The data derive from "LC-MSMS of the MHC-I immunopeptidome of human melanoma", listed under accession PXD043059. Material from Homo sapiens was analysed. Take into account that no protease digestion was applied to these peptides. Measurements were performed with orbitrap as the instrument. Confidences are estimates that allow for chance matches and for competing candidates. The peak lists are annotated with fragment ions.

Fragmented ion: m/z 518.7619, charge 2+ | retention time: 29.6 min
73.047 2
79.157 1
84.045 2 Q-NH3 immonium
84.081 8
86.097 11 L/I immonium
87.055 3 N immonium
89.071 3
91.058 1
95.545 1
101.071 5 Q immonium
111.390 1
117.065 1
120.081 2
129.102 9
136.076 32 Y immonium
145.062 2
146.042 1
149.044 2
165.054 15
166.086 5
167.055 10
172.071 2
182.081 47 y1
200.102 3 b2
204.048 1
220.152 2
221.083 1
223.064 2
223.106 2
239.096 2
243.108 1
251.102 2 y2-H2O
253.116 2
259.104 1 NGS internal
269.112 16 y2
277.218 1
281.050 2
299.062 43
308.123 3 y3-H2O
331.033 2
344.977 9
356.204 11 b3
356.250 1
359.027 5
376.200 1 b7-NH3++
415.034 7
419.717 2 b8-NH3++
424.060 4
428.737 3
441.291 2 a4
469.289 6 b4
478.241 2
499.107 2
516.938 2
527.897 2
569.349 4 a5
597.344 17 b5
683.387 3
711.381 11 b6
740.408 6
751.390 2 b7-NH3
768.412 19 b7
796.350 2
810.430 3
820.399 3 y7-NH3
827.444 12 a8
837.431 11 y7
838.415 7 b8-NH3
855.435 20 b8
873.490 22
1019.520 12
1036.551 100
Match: AQRIQNGSY
Confidence in the match: 99%
PTMs: none | Chemical formula: C43H69N15O15 | Monoisotopic mass: 1035.5098 Da | Mass error: -0.5 ppm | Explained intensity: 45% | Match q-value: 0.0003 | Protein match: Protein polybromo-1 (PBRM1, Q86U86) | Organism: Homo sapiens | Observed mass: 1035.509 Da | Residues whose order the peaks leave open: A1-Q2